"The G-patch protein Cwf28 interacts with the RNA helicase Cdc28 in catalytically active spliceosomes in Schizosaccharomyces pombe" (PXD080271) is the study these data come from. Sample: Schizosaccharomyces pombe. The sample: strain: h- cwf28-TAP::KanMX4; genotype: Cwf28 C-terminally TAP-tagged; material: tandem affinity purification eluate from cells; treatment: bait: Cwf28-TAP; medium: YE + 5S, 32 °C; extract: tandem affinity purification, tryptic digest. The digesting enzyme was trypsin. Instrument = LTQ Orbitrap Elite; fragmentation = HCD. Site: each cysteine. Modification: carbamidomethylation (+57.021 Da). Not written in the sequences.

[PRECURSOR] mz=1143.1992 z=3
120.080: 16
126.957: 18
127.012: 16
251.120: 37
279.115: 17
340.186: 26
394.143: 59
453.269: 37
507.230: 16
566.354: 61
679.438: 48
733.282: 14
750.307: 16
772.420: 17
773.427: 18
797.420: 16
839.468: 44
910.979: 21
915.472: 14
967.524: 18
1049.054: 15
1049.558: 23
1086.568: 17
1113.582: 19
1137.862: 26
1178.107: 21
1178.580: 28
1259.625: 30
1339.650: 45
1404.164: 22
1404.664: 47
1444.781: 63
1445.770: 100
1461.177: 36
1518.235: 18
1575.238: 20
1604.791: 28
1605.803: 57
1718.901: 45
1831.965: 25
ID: FMDLNECYEEYINLSNVQHISYLEYLK
Estimated confidence: 99%
Modified residues: only the fixed ones
Monoisotopic mass: 3426.5788 Da
Precursor mass error: -0.9 ppm
Matched intensity: 43%
Backbone bonds with an ion: 13 of 26
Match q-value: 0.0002
From protein: Pre-mRNA-splicing factor sap61 (sap61, O59706)
Peak annotations:
mz,ion
120.080,imm. F
251.120,a2
279.115,b2
394.143,b3
507.230,b4
733.282,b6-NH3
750.307,b6
797.420,y13 2+
910.979,y15 2+
915.472,y7
967.524,y16 2+
1049.054,y17 2+
1049.558,y17 2+ 13C
1113.582,y18 2+
1178.107,y19 2+
1259.625,y20 2+
1339.650,y21 2+
1404.164,y22 2+
1404.664,y22 2+ 13C
1461.177,y23 2+
1575.238,y25 2+